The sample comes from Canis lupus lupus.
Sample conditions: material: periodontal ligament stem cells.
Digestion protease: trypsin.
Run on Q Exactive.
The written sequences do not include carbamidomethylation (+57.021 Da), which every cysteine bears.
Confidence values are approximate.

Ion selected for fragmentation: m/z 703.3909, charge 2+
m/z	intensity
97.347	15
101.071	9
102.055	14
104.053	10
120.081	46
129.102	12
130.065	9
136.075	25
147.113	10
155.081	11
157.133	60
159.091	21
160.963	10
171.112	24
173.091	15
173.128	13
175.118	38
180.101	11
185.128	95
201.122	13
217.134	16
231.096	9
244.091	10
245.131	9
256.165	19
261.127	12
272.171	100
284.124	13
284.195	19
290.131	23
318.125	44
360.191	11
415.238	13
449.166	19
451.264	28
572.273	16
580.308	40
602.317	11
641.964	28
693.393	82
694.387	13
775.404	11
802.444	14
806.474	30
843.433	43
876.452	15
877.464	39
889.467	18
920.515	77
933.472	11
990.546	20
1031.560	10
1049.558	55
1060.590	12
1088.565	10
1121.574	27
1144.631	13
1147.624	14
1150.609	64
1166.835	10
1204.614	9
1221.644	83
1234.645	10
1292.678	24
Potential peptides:
#1 LAATENLLEYLR, almost certain
Modifications: none
Chemical formula: C63H104N16O20
Calculated mass: 1404.7613 Da
Precursor mass error: +4.2 ppm
Matched intensity: 50%
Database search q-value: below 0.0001
Taxon: Canis lupus
Order taken from the database: Y10-L11
Marked peaks:
102.055  immonium E
136.075  immonium Y
155.081  internal AT-H2O
157.133  a2
173.091  internal AT
175.118  y1
185.128  b2
231.096  internal TE
244.091  internal EN
256.165  b3
451.264  y3
580.308  y4
602.317  y10-H2O++
693.393  y5
694.387  p-H2O++
806.474  y6
920.515  y7
1049.558  y8
1150.609  y9
1204.614  y10-NH3
1221.644  y10
1292.678  y11